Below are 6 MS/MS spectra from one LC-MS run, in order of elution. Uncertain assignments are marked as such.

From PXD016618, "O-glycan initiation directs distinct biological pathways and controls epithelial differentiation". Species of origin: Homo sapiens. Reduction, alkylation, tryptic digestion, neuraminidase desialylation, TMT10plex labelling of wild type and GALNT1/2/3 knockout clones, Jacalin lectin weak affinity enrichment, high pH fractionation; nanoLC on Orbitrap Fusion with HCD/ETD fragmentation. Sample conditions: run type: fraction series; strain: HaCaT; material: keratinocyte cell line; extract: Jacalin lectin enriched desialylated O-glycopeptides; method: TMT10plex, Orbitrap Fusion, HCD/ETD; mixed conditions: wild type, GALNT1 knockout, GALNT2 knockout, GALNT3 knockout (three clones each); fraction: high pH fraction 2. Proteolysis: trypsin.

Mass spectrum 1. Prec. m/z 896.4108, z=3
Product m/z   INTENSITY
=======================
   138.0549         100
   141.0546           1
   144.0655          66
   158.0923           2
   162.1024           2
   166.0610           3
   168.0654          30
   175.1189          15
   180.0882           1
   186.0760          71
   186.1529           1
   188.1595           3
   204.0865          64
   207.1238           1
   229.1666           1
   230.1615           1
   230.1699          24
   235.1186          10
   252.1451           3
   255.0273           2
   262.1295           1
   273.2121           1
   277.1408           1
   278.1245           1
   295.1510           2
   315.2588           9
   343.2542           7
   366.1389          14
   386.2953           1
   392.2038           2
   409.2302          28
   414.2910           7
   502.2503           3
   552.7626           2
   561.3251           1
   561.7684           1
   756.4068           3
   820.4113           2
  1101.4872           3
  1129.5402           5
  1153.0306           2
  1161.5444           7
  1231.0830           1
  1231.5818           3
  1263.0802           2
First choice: no reliable match

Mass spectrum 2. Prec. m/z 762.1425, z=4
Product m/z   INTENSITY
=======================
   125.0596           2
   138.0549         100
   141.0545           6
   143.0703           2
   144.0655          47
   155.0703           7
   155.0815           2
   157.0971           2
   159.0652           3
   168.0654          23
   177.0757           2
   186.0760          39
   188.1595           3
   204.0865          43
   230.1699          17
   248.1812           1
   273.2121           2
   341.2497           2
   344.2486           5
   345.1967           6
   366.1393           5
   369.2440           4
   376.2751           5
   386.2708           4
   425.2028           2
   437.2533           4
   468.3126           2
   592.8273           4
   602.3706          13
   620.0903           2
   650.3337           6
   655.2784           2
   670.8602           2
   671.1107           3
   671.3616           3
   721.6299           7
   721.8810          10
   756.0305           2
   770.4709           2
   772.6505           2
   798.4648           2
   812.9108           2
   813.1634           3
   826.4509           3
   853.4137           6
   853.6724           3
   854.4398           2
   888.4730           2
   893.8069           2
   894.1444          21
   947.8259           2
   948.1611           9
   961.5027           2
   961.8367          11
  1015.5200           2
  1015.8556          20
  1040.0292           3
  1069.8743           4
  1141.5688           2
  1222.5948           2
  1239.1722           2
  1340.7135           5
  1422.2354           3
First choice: unassigned

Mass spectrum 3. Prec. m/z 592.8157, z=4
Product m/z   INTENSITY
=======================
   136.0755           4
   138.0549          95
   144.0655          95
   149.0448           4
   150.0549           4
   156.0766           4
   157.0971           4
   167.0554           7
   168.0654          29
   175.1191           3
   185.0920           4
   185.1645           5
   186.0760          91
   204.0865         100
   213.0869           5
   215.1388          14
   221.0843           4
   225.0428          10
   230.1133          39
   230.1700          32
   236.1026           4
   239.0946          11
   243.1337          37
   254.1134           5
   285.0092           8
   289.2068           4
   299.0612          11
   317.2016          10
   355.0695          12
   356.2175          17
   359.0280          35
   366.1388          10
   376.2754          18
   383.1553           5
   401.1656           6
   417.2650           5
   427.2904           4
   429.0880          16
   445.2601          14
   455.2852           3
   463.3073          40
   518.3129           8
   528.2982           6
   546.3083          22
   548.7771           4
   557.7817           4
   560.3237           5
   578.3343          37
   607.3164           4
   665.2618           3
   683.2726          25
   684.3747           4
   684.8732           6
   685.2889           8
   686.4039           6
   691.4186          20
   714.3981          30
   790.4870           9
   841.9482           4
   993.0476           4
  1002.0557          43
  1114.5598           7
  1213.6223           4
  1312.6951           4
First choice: [TMT6plex]-SQTPAPSSEVVLDSK[TMT6plex] with O-linked sugar of composition HexNAc1Hex1 (+365.132 Da) (unlocalised) [probable, 90%]
What each peak is:
ion	m/z
oxonium HexNAc fragment	138.0549
oxonium HexNAc fragment	144.0655
int. PS-28	157.0971
oxonium HexNAc-2H2O	168.0654
int. PS	185.0920
oxonium HexNAc-H2O	186.0760
oxonium HexNAc	204.0865
int. QT	230.1133
tag ion	230.1700
a1	289.2068
b1	317.2016
oxonium HexHexNAc	366.1388
y1	376.2754
int. PSSE	401.1656
a2	417.2650
b2	445.2601
y2	463.3073
a3	518.3129
b3-18	528.2982
b3	546.3083
y3-18	560.3237
y3	578.3343
a5	686.4039
y4	691.4186
b5	714.3981
y5	790.4870
Y0(2+)	1002.0557
b9	1114.5598
b10	1213.6223
b11	1312.6951

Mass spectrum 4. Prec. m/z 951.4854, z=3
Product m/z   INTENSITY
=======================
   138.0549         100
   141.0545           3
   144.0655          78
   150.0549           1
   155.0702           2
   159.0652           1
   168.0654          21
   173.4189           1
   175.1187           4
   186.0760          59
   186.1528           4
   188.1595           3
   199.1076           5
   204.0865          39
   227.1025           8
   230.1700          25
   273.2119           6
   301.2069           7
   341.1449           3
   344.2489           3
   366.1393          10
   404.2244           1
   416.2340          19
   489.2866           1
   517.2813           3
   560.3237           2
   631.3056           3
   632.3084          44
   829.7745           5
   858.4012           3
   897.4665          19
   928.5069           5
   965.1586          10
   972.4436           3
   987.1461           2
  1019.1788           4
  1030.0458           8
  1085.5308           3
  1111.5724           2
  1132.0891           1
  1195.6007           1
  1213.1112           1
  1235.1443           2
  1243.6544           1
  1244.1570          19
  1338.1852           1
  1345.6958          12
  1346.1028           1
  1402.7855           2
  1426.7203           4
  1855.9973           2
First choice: [TMT6plex]-ADTDPENLPEISSQK[TMT6plex]TQR and O-linked sugar of composition HexNAc1Hex1 (+365.132 Da), position not fixed by the fragments [probable, 90%]
What each peak is:
ion	m/z
oxonium HexNAc fragment	138.0549
oxonium HexNAc fragment	144.0655
oxonium HexNAc-2H2O	168.0654
y1	175.1187
oxonium HexNAc-H2O	186.0760
int. PE-28	199.1076
oxonium HexNAc	204.0865
int. PE	227.1025
tag ion	230.1700
a1	273.2119
b1	301.2069
int. PEN	341.1449
oxonium HexHexNAc	366.1393
y3	404.2244
b2	416.2340
a3	489.2866
b3	517.2813
b4	632.3084
Y0(3+)	829.7745
b6	858.4012
Y1(3+)	897.4665
y14(2+)	928.5069
b7	972.4436
b8	1085.5308
Y0(2+)	1244.1570
Y1(2+)	1345.6958
y10	1402.7855
p(2+)	1426.7203
y14	1855.9973

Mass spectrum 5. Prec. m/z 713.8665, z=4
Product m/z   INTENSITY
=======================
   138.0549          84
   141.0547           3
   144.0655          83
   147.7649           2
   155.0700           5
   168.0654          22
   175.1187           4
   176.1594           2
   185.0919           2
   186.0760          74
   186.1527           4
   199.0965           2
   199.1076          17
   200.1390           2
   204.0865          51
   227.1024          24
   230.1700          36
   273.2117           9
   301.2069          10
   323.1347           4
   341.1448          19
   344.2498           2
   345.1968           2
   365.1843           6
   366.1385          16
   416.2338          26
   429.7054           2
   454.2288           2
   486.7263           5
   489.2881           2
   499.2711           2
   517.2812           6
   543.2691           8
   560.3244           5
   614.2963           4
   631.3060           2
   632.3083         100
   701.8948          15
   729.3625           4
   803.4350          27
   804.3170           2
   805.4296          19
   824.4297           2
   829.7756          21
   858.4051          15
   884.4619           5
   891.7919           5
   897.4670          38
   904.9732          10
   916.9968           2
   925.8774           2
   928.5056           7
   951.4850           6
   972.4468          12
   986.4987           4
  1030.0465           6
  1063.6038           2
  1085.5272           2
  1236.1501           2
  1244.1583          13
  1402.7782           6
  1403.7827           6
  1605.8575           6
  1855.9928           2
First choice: [TMT6plex]-ADTDPENLPEISSQK[TMT6plex]TQR plus O-linked sugar of composition HexNAc1Hex1 (+365.132 Da), site not determined [probable, 90%]
What each peak is:
ion	m/z
oxonium HexNAc fragment	138.0549
oxonium HexNAc fragment	144.0655
oxonium HexNAc-2H2O	168.0654
y1	175.1187
oxonium HexNAc-H2O	186.0760
int. PE-28	199.1076
oxonium HexNAc	204.0865
int. PE	227.1024
tag ion	230.1700
a1	273.2117
b1	301.2069
int. PEN-18	323.1347
int. PEN	341.1448
oxonium HexHexNAc	366.1385
b2	416.2338
int. PENL	454.2288
a3	489.2881
b3-18	499.2711
b3	517.2812
b4-18	614.2963
b4	632.3083
y10(2+)	701.8948
b5	729.3625
Y0(3+)	829.7756
b6	858.4051
Y1(3+)	897.4670
y14(2+)	928.5056
p(3+)	951.4850
b7	972.4468
y7	1063.6038
b8	1085.5272
Y0(2+)	1244.1583
y10	1402.7782
y10+i	1403.7827
y14	1855.9928

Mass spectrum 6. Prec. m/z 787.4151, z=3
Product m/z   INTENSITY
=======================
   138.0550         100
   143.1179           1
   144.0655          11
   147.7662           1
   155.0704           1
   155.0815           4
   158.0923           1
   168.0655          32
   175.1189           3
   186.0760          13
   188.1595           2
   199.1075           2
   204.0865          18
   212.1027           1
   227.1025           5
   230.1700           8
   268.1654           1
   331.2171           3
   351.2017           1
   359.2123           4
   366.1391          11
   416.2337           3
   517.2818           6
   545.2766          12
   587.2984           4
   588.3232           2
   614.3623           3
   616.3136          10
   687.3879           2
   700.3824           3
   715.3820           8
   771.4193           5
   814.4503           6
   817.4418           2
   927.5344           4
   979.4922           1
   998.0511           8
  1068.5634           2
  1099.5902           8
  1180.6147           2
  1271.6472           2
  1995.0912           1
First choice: [TMT6plex]-EGEAVVLPEVEPGLT[Glycan:O-HexNAc1Hex1]AR [probable, 90%]
Protein's organism: Homo sapiens
What each peak is:
ion	m/z
oxonium HexNAc fragment	138.0550
oxonium HexNAc fragment	144.0655
int. PG	155.0815
y1-17	158.0923
oxonium HexNAc-2H2O	168.0655
y1	175.1189
oxonium HexNAc-H2O	186.0760
int. PE-28	199.1075
oxonium HexNAc	204.0865
int. PE	227.1025
tag ion	230.1700
int. PGL	268.1654
a1	331.2171
b1	359.2123
oxonium HexHexNAc	366.1391
b2	416.2337
a3	517.2818
b3	545.2766
a4	588.3232
y6	614.3623
b4	616.3136
a5	687.3879
b5	715.3820
b6	814.4503
b7	927.5344
Y0(2+)	998.0511
y10	1068.5634
Y1(2+)	1099.5902
p(2+)	1180.6147
Y0	1995.0912